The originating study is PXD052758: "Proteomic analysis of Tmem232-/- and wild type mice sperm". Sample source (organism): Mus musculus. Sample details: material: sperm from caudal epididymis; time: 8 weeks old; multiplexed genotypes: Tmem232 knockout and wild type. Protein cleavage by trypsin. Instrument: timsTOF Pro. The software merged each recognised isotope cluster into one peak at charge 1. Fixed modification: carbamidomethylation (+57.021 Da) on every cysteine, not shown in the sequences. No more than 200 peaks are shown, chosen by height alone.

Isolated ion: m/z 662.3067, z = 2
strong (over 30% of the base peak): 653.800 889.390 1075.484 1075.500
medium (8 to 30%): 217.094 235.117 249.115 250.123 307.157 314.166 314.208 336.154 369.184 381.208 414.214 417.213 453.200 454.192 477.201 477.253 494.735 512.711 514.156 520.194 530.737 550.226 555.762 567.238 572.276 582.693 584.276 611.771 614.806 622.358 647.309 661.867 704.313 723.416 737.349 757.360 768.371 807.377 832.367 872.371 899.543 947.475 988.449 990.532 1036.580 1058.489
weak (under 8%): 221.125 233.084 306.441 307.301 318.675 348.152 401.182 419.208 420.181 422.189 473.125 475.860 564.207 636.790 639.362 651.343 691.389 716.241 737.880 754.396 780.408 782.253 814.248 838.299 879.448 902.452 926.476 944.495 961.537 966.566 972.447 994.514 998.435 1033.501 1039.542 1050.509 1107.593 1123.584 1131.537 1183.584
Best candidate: TFSVGQHNYDR [near certain, 99%]
Molecular formula: C57H82N18O19
Theoretical neutral mass: 1322.6004 Da
Mass error: -1.1 ppm
Backbone bonds with an ion: 8 of 10
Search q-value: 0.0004
From protein: Voltage-dependent calcium channel subunit alpha-2/delta-1 (Cacna2d1, O08532)
Protein positions: 386-396
Taxon: Mus musculus
Observed mass: 1322.599 Da
Order not fixed by the main ion series: Y9-R11
Explained peaks: a2 221.125 | b3 336.154 | b4-H2O 417.213 | y3 453.200 | y8++ 494.735 | y4-NH3 550.226 | y10++ 611.771 | precursor-NH3++ 653.800 | y5 704.313 | b7 757.360 | y6 832.367 | y7-NH3 872.371 | y7 889.390 | y8 988.449 | y9 1075.484